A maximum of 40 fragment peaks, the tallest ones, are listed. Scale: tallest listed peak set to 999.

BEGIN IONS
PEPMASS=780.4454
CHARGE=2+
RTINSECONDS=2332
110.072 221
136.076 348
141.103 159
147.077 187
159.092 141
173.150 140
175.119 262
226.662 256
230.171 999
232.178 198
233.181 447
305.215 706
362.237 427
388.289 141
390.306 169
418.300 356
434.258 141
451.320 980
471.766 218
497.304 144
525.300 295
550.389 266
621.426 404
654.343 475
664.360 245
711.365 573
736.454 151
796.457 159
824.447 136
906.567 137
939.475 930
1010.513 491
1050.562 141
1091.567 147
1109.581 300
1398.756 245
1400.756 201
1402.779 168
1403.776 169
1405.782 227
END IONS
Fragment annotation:
136.076	imm(Y)
305.215	cleaved tag
362.237	b1
451.320	y1
497.304	a2
525.300	b2
550.389	y2
621.426	y3
654.343	b3
711.365	b4
736.454	y4
796.457	a5
824.447	b5
906.567	y6
939.475	b6
1010.513	b7
1091.567	b8-18
1109.581	b8
Likeliest peptide: [+304.2071]-GYEGIDAVK[+304.2071] [confident, 99%]
Mods: a TMTpro tag on the N-terminus and a TMTpro tag on K9; Chemical formula: C58[13C]14H116N12[15N]4O21; Calculated monoisotopic mass: 1558.8852 Da; Mass error: -5.7 ppm; Explained intensity: 57%; Backbone bonds with an ion: 8 of 8; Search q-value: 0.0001; Species: Homo sapiens; Specificity: one end was not made by the enzyme; Order not shown by the fragments: none

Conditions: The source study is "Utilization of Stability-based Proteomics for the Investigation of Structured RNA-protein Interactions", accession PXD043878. Derived from Homo sapiens. Protease for the digest: trypsin. The instrument in this experiment was Orbitrap Exploris 480; ions were fragmented by HCD.